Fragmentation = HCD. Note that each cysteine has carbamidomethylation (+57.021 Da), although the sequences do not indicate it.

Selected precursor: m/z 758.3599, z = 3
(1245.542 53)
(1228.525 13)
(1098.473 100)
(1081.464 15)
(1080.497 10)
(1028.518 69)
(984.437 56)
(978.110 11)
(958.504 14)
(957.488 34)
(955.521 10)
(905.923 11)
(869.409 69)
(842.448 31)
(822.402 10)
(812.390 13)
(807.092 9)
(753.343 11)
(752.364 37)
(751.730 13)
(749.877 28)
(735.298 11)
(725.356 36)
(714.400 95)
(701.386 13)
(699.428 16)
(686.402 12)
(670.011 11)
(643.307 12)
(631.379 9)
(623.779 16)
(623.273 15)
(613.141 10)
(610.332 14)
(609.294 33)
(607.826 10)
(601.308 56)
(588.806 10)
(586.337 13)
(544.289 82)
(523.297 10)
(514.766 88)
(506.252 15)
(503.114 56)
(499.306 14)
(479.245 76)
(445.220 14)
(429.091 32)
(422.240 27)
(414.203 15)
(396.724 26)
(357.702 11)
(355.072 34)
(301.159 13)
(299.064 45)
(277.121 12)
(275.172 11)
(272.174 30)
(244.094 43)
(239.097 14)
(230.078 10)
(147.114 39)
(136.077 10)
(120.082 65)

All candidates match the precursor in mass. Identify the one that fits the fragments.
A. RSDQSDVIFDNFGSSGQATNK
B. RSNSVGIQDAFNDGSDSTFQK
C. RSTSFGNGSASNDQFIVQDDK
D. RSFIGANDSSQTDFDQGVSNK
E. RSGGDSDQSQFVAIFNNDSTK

It's B: RSNSVGIQDAFNDGSDSTFQK.

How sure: 0.99
Assignments:
| m/z | ion |
|---|---|
| 120.082 | imm. F |
| 147.114 | y1 |
| 230.078 | int. ND |
| 244.094 | int. QD |
| 275.172 | y2 |
| 301.159 | b6^2 |
| 357.702 | b7^2 |
| 414.203 | int. GIQD |
| 422.240 | y3 |
| 445.220 | b4 |
| 479.245 | b9^2 |
| 506.252 | y4-NH3 |
| 514.766 | b10^2 |
| 523.297 | y4 |
| 544.289 | b5 |
| 601.308 | b6 |
| 610.332 | y5 |
| 623.273 | y11^2 |
| 623.779 | y11^2 iso1 |
| 686.402 | a7 |
| 714.400 | b7 |
| 725.356 | y6 |
| 752.364 | precursor-H2O^3 |
| 812.390 | y7 |
| 842.448 | b8 |
| 869.409 | y8 |
| 905.923 | y17-H2O^2 |
| 957.488 | b9 |
| 984.437 | y9 |
| 1028.518 | b10 |
| 1081.464 | y10-NH3 |
| 1098.473 | y10 |
| 1228.525 | y11-NH3 |
| 1245.542 | y11 |